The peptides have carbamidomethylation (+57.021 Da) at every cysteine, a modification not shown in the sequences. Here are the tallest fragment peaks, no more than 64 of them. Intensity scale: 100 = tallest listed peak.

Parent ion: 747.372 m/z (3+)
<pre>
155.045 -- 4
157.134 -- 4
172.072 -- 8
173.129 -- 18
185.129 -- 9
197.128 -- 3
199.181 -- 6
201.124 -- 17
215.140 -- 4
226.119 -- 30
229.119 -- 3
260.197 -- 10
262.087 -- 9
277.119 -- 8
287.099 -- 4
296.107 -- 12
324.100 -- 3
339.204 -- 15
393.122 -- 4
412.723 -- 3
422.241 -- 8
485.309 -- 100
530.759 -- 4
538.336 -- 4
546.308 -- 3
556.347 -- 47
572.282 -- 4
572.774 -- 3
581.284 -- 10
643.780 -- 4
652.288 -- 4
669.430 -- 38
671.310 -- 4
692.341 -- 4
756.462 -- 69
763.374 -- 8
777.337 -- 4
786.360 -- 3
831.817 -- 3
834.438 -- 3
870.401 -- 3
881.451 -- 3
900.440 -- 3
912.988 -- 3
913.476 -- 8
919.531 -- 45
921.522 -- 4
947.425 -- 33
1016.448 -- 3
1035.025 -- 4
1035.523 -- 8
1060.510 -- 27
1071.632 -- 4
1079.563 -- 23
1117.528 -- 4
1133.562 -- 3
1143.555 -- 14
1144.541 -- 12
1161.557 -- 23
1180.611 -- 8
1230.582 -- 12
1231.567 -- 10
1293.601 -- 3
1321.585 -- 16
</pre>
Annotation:
- 155.045: b2-NH3
- 157.134: LA-CO internal
- 172.072: b2
- 173.129: SL-CO internal
- 185.129: LA internal
- 197.128: LT-H2O internal
- 201.124: SL internal
- 215.140: LT internal
- 226.119: PQ internal
- 229.119: Q[Deamidated]V internal
- 260.197: y2
- 262.087: TC internal
- 277.119: FE internal
- 287.099: b3
- 296.107: CY-CO internal
- 324.100: CY internal
- 339.204: PQI internal
- 485.309: y4
- 530.759: b9^2+
- 546.308: RFEL internal
- 556.347: y5
- 572.282: b10-H2O^2+
- 572.774: b10-NH3^2+
- 581.284: b10^2+
- 652.288: b11-H2O^2+
- 669.430: y6
- 671.310: b6
- 756.462: y7
- 777.337: b13-H2O^2+
- 912.988: y15^2+
- 919.531: y8
- 947.425: b8
- 1035.025: y17^2+
- 1035.523: y17^2+ iso1
- 1060.510: b9
- 1079.563: y9
- 1133.562: a10
- 1143.555: b10-H2O
- 1161.557: b10
- 1180.611: y10
- 1293.601: a11
- 1321.585: b11
Assignment: GNDQ[Deamidated]VRFELTCYSLAPQIK
Confidence: very likely, 90%
Lower-ranked matches: none
Elemental formula: C98H154N26O32S | Theoretical neutral mass: 2239.0943 Da | Matched intensity: 85% | Organism: Mus musculus | Residues whose order the peaks leave open: G1-N2, V5-R6, F7-E8, P16-Q17, I18-K19

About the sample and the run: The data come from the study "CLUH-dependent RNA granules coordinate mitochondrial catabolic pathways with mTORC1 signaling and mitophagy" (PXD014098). Sample source (organism): Mus musculus. Conditions of this sample: material: primary hepatocytes; genotype: liver-specific Cluh knockout. The peptides result from digestion with trypsin. Spectra were acquired by HCD fragmentation; the instrument was Q Exactive.